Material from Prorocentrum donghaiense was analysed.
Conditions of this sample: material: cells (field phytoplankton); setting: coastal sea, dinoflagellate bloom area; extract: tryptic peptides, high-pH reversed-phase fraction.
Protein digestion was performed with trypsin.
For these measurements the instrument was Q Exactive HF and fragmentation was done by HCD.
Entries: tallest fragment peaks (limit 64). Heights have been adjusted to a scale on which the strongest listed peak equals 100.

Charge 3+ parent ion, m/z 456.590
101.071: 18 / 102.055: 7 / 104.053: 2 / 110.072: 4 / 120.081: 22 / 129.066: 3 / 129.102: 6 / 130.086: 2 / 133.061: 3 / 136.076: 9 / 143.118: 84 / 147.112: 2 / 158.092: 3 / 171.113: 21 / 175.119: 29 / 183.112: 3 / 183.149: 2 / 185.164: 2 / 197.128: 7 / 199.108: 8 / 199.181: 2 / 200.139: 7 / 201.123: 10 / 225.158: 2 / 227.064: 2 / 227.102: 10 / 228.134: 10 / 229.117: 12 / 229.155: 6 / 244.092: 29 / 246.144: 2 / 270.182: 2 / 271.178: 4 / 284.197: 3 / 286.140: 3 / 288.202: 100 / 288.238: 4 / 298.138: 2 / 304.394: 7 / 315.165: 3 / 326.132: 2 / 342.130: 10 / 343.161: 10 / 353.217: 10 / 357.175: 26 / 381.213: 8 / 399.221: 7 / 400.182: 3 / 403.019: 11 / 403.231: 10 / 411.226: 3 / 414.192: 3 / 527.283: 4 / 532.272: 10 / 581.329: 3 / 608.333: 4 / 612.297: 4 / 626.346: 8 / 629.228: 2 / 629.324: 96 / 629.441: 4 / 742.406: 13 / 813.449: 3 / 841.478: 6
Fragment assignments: none
Hits: unknown
Observed mass: 1366.748 Da